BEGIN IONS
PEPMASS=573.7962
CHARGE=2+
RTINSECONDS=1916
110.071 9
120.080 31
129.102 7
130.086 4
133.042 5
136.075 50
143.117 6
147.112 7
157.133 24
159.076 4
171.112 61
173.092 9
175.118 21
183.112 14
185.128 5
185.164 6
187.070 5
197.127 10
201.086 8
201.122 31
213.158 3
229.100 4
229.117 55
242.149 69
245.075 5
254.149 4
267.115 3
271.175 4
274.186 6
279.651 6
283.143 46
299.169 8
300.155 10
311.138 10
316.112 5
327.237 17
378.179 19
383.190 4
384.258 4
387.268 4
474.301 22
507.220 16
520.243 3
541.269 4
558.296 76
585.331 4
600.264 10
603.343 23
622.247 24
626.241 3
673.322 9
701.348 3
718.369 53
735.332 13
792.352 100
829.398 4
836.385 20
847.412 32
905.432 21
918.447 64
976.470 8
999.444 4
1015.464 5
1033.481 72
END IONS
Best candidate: IGAIGIDEC[+57.0215]AK
Reliability: 0.99
Mods: carbamidomethylation on C9
Formula: C48H83N13O17S
Calculated mass: 1145.5751 Da
Precursor mass error: +2.4 ppm
Share of listed intensity explained: 33%
Cleavages seen: 8 of 10
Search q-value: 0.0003
Source protein: Protocadherin-like protein (LOC116305383, A0A6P8IZC5)
Precursor neutral mass: 1145.578 Da
Peak labels: y1-18 = 129.102; y1-17 = 130.086; immonium C(cam) = 133.042; a2 = 143.117; y1 = 147.112; b2 = 171.112; y2-17 = 201.122; b3 = 242.149; int. GAIG = 299.169; y3 = 378.179; y4 = 507.220; y5 = 622.247; y6 = 735.332; y7 = 792.352; y8 = 905.432; y9 = 976.470
Looks chimeric with: LDAEDESLVR, charge 2, m/z 573.78; its peaks: y1 = 175.118; b2 = 229.117; y2 = 274.186; b3 = 300.155; y3 = 387.268; y4 = 474.301; y5 = 603.343; y6 = 718.369; y7 = 847.412; y8 = 918.447; y9 = 1033.481

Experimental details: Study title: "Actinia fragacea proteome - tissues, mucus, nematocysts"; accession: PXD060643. Sample: Actinia fragacea. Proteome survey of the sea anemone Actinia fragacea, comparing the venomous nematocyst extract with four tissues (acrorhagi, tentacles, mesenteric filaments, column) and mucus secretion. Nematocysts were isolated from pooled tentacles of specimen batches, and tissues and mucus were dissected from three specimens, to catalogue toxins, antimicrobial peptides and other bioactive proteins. Digestion: trypsin. Acquisition instrument: Q Exactive HF.